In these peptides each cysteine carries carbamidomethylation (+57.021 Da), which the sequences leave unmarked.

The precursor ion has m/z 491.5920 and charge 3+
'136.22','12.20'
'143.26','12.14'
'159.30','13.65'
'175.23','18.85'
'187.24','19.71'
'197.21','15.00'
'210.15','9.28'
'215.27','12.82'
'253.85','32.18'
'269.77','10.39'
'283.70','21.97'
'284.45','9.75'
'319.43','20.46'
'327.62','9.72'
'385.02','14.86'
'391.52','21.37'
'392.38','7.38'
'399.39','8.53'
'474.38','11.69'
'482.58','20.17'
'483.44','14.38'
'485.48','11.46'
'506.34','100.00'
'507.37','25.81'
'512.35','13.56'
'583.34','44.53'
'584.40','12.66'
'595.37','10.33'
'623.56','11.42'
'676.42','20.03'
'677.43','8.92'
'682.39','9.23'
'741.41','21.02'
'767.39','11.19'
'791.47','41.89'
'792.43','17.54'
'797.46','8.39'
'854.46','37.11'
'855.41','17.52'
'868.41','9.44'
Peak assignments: 175.23 -> y1 +R; 506.34 -> y4 +PSF; 253.85 -> y4²⁺; 676.42 -> y6 +GL; 791.47 -> y7 +D; 512.35 -> b5; 583.34 -> b6 +A; 682.39 -> b7 +V; 797.46 -> b8 +D; 399.39 -> b8²⁺; 854.46 -> b9 +G; 507.37 -> y4 M+1; 584.40 -> b6 M+1; 677.43 -> y6 M+1; 792.43 -> y7 M+1; 855.41 -> b9 M+1
ID: SRGPNAVDGLPSFR
Reliability: 0.99
Mods: none
Molecular formula: C63H101N21O20
Monoisotopic mass: 1471.7532 Da
Error: +0.7 ppm
Bonds covered: 7 of 13
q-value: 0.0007
Precursor neutral mass: 1471.754 Da
Order taken from the database: S1-N5, P11-F13

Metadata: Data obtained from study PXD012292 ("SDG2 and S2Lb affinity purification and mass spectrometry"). Taxonomy: Arabidopsis thaliana. Cleavage enzyme: trypsin. Acquisition was done on Orbitrap Fusion. The fragment scans are low resolution (about ±0.5 m/z).